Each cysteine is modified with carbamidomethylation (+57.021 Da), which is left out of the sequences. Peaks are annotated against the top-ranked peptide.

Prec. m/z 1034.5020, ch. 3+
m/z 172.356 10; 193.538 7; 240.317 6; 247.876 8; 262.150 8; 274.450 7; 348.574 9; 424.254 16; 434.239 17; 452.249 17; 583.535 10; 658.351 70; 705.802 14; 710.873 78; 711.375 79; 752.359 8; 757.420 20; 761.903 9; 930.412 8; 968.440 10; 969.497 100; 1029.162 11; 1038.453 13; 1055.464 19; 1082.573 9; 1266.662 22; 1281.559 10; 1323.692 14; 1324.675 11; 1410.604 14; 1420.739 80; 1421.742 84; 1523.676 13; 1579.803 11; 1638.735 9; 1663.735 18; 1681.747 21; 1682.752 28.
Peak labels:
262.150 → y2
452.249 → int. PGPSL
658.351 → y6
705.802 → b13 2+
710.873 → y14 2+
711.375 → y14 2+ iso1
752.359 → b7
757.420 → y7
968.440 → b9
969.497 → y9
1055.464 → b10
1082.573 → y10
1266.662 → y12
1281.559 → b12
1323.692 → y13
1410.604 → b13
1420.739 → y14
1421.742 → y14 iso1
1523.676 → b14
1663.735 → b16-H2O
1681.747 → b16
1682.752 → b16 iso1
Suggested sequence: EN[Deamidated]GHVTISESPEELGTPGPSLPDVPGIESR (prob. 0.80)

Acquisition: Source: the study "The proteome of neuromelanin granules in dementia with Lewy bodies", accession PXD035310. Organism(s): Homo sapiens. Proteins were digested with trypsin. Mass spectrometer: Orbitrap Fusion Lumos. Fragmentation method: HCD.